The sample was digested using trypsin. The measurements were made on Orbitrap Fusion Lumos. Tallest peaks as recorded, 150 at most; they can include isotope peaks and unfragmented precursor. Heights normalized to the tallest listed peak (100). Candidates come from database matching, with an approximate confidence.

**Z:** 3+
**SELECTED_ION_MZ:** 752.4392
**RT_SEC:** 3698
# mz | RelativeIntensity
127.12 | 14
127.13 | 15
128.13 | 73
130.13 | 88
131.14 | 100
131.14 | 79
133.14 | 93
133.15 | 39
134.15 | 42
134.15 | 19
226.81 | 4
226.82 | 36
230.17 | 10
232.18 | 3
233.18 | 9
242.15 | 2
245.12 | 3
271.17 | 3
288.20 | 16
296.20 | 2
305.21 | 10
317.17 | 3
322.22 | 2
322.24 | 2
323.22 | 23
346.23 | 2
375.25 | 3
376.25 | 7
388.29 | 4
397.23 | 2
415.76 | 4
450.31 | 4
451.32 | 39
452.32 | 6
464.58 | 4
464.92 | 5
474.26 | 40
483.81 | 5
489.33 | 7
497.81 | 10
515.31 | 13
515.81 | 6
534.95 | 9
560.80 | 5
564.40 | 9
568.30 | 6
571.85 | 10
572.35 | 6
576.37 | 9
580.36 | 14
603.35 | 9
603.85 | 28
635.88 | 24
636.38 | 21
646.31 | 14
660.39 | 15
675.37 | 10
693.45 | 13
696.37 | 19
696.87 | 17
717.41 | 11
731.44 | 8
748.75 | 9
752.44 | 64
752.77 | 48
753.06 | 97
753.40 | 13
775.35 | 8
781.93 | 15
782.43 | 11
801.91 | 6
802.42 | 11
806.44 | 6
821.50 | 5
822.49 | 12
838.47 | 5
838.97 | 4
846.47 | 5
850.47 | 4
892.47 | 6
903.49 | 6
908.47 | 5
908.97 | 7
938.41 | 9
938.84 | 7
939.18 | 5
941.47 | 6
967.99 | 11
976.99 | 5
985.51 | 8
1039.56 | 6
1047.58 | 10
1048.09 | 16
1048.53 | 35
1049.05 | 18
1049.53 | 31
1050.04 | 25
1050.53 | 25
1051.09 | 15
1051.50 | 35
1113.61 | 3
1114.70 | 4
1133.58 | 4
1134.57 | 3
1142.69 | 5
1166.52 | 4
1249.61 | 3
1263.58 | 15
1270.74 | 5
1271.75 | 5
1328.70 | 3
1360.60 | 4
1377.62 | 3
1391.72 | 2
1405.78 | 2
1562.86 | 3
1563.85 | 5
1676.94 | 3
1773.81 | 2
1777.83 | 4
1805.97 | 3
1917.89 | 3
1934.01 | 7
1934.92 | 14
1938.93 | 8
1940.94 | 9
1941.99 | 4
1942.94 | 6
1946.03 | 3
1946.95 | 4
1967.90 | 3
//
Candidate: (tmtpro)-LRQQQALQYELEK(tmtpro)
ID confidence: 99%
PTMs: a TMTpro tag on the N-terminus and a TMTpro tag on K13 | Formula: C88[13C]14H169N23[15N]4O29 | Calculated mass: 2254.2931 Da | Intensity explained: 44% | Observed mass: 2254.296 Da
Peak annotations: 127.12: tag reporter | 127.13: tag reporter | 128.13: tag reporter | 130.13: tag reporter | 131.14: tag reporter | 131.14: tag reporter | 133.14: tag reporter | 133.15: tag reporter | 134.15: tag reporter | 134.15: tag reporter | 305.21: whole tag | 415.76: b4²⁺ | 451.32: y1 | 452.32: y1+i | 515.31: b6²⁺ | 515.81: b6²⁺+i | 571.85: b7²⁺ | 572.35: b7²⁺+i | 580.36: y2 | 635.88: b8²⁺ | 636.38: b8²⁺+i | 693.45: y3 | 717.41: b9²⁺ | 781.93: b10²⁺ | 782.43: b10²⁺+i | 822.49: y4 | 838.47: b11²⁺ | 838.97: b11²⁺+i | 1113.61: y6 | 1114.70: a7 | 1142.69: b7 | 1270.74: b8 | 1271.75: b8+i | 1562.86: b10 | 1563.85: b10+i